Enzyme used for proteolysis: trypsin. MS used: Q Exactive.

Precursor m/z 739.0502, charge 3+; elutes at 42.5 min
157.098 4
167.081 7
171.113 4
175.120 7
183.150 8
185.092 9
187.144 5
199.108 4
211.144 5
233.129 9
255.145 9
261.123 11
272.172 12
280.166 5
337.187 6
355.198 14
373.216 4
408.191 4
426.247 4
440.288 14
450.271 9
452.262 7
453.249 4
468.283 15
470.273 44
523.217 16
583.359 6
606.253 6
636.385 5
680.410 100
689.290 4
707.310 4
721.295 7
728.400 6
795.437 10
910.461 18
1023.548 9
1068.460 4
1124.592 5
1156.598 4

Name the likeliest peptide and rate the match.
PSIGLPYFDTTLDDPLPTPR
Confidence: very high, 99%
Lower-ranked matches: n/a

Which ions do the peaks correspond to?
y1 175.120, y2 272.172, y3 373.216, y4 470.273, y5 583.359, y6 680.410, y7 795.437, y8 910.461, y9 1023.548, y10 1124.592, b2 185.092, b4 355.198, b5 468.283, b7 728.400, y2-17 255.145, y4-18 452.262, y4-17 453.249, b2-18 167.081, b3-18 280.166, b4-18 337.187, b5-18 450.271, a2 157.098, a5 440.288, internal-IG 171.113, internal-LP-28 183.150, internal-PT 199.108, internal-LP 211.144, internal-PY-28 233.129, internal-PY 261.123, internal-PYF 408.191, internal-PYFD 523.217